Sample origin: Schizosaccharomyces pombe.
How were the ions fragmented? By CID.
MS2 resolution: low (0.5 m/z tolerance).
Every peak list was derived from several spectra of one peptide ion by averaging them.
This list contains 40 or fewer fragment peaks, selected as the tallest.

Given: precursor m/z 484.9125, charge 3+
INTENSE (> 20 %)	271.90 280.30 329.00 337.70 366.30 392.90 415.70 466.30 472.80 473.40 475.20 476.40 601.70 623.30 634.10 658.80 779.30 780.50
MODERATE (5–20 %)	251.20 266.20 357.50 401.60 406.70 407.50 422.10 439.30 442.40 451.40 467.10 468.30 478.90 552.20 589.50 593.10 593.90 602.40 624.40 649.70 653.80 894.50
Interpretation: HLGNHDGVALYEK 99%
Mods: none
Share of listed intensity explained: 48%
Protein: Uncharacterized protein C577.11 (SPBC577.11, Q9USQ8)
Residues: 50-62
Organism: Schizosaccharomyces pombe
Residues the ladder does not order: G3-H5
Fragment assignments: [(439.30, "y3"), (552.20, "y4"), (623.30, "y5"), (779.30, "y7"), (894.50, "y8"), (601.70, "y11²⁺"), (658.80, "y12²⁺"), (251.20, "b2"), (337.70, "b6²⁺"), (366.30, "b7²⁺"), (415.70, "b8²⁺"), (451.40, "b9²⁺"), (589.50, "b11²⁺"), (653.80, "b12²⁺"), (406.70, "b8-H2O²⁺"), (442.40, "b9-H2O²⁺"), (280.30, "b5²⁺ or a3"), (422.10, "b4 or y3-NH3"), (624.40, "y5+i")]